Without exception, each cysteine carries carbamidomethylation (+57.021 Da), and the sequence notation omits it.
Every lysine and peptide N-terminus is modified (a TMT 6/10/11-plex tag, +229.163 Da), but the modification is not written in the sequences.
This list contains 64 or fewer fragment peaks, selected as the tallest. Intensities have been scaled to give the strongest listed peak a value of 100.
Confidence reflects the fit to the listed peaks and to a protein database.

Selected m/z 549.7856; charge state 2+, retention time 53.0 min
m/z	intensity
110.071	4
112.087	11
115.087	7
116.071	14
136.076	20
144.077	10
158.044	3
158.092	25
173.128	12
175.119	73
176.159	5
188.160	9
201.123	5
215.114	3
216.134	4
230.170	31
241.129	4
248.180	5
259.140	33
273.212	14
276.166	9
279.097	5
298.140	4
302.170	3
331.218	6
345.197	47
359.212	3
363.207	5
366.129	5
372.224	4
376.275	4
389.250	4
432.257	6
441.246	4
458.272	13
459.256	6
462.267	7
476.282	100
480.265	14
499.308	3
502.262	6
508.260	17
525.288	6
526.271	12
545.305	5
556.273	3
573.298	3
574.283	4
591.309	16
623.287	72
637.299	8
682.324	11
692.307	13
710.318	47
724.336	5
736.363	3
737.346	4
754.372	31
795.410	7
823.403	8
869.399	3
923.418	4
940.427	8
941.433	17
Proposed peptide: DYN(+0.98)SLTR, probability 99%
Theoretical neutral mass: 1097.5556 Da; Intensity explained: 77%; Bonds covered: 6 of 6; Observed mass: 1097.557 Da; Order not fixed by the main ion series: none
Assigned peaks: 175.12 y1, 276.17 y2, 389.25 y3, 476.28 y4, 591.31 y5, 754.37 y6, 345.20 b1, 508.26 b2, 623.29 b3, 710.32 b4, 823.40 b5, 158.09 y1-NH3, 259.14 y2-NH3, 372.22 y3-NH3, 458.27 y4-H2O, 459.26 y4-NH3, 573.30 y5-H2O, 574.28 y5-NH3, 736.36 y6-H2O, 737.35 y6-NH3, 692.31 b4-H2O, 480.27 a2, 682.32 a4, 795.41 a5, 173.13 int SL-CO, 201.12 int SL, 279.10 int YN(+0.98), 302.17 int SLT, 366.13 int YN(+0.98)S, 112.09 imm R-NH3, 136.08 imm Y, 230.17 cleaved tag

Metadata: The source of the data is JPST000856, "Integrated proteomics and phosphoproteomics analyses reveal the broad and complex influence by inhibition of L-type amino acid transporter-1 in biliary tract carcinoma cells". Organism: Homo sapiens. Sample details: strain: KKU-213; material: biliary tract cancer cells; extract: whole proteome. The digest was prepared with trypsin. Recorded on Q Exactive.